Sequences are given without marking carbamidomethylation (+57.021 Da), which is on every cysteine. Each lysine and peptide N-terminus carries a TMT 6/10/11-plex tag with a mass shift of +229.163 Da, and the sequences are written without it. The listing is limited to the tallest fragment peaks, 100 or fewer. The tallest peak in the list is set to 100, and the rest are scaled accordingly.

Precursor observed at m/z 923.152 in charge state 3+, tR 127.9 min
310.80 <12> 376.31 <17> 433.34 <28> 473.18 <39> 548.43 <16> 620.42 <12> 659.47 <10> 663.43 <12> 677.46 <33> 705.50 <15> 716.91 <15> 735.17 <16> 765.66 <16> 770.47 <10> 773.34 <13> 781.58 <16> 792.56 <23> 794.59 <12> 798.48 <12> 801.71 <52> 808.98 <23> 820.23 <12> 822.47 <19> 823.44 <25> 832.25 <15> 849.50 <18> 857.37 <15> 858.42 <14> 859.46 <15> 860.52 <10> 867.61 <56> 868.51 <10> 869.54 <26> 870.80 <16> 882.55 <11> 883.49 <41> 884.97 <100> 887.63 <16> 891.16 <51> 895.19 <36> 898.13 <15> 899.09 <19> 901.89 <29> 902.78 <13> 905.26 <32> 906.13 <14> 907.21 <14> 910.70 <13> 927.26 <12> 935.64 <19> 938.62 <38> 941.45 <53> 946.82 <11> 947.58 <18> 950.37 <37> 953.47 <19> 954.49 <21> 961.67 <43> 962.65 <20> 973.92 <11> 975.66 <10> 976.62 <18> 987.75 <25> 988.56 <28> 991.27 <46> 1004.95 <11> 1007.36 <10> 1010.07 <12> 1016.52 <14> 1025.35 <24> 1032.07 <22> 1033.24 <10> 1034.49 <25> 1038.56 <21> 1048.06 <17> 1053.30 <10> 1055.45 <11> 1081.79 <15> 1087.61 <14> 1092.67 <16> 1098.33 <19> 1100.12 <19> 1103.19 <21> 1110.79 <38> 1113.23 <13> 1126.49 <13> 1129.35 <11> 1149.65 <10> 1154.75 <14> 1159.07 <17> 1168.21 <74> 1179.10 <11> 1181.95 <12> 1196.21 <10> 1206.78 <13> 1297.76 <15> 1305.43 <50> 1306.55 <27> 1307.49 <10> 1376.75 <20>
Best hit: TQFVSPWKEGDELEDN(+0.98)GK, probability 98%
Mods: deamidation on N16
Chemical formula: C115[13C]12H194N25[15N]3O40
Calculated monoisotopic mass: 2766.4321 Da
Bonds covered: 11 of 17
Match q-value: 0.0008
Organism: Homo sapiens
Identified fragments: 376.31 [y1] | 433.34 [y2] | 548.43 [y3] | 663.43 [y4] | 705.50 [b4] | 716.91 [b8^2+] | 781.58 [b9^2+] | 792.56 [b5 or y5] | 867.61 [b11^2+] | 905.26 [y6] | 906.13 [y6 M+1] | 988.56 [y13^2+ or b13^2+] | 1016.52 [y7-18] | 1032.07 [y14^2+] | 1034.49 [y7] | 1053.30 [b14^2+] | 1081.79 [y15^2+] | 1110.79 [b15^2+] | 1149.65 [y8] | 1168.21 [b16^2+]

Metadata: The material is from Homo sapiens. Conditions of this sample: run type: fraction series; strain: Jurkat; material: cells; health: T-cell acute lymphoblastic leukemia cell line; time: 4 hours; tmt channels: vehicle (DMSO) x3, ALV1 1 µM, ALV2 1 µM; fraction: 16. Digestion was done with trypsin. Fragmentation by CID; spectra measured on Orbitrap Fusion Lumos. Fragment masses are of low resolution, good to about 0.5 m/z.